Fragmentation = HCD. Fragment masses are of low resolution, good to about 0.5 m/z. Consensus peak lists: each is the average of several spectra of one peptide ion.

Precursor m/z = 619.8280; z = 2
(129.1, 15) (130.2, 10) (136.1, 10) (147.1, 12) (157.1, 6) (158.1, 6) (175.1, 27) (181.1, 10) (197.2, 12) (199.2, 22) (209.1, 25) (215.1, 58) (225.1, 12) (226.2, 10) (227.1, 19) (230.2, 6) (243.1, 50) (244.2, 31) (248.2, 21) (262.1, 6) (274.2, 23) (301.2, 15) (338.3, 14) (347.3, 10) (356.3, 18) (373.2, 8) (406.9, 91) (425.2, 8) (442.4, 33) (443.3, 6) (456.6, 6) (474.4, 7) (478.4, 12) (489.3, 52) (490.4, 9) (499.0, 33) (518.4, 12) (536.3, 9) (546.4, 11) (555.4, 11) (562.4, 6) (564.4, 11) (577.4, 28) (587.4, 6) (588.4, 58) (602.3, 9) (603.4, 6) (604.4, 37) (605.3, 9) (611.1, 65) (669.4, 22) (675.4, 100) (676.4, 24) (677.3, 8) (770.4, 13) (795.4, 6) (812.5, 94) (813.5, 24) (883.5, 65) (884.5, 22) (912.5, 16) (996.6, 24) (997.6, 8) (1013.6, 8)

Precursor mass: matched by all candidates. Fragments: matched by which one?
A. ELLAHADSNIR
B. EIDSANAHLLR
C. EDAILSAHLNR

A, ELLAHADSNIR.

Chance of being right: 99%
Ion assignments:
ion	m/z
y1-18	157.1
y1	175.1
a2	215.1
b2-18	225.1
b2	243.1
b3-18	338.3
b3	356.3
y7^2	406.9
y8^2	442.4
y4	489.3
y4 iso1	490.4
y9^2	499.0
a5	536.3
b5-18	546.4
y10^2	555.4
b5	564.4
y5-17	587.4
y5	604.4
y5 iso1	605.3
p-18^2	611.1
y6	675.4
y6 iso1	676.4
y7-17	795.4
y7	812.5
y7 iso1	813.5
y8	883.5
y8 iso1	884.5
y9	996.6
y9 iso1	997.6